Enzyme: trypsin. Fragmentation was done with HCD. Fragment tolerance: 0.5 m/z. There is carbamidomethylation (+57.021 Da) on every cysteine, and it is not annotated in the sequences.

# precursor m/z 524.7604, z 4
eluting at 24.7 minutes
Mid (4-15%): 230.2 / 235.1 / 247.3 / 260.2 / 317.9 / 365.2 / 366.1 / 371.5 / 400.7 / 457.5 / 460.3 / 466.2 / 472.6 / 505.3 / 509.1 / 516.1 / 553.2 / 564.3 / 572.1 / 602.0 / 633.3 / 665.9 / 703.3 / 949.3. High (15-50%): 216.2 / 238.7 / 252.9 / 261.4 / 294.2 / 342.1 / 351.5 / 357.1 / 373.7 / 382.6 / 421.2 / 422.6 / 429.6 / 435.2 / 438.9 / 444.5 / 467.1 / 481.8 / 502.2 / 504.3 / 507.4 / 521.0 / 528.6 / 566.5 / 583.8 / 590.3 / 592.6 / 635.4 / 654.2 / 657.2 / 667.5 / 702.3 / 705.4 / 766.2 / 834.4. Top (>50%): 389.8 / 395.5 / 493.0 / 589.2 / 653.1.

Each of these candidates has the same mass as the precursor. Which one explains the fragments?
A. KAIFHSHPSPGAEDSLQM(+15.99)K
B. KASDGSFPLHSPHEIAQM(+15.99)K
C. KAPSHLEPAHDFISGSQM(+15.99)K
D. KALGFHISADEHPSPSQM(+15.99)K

C = KAPSHLEPAHDFISGSQM(+15.99)K.

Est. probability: 99%
Peak identities: 395.5 b11+++ | 653.1 y6 | 592.6 b11++ | 444.5 b12+++ | 566.5 y5 | 667.5 y12++ | 654.2 y6 M+1 | 504.3 b5-NH3 | 766.2 y7 or b14++ | 294.2 y2 | 261.4 b5++ | 665.9 b12++ | 466.2 b9++ | 949.3 y17++ | 317.9 b6++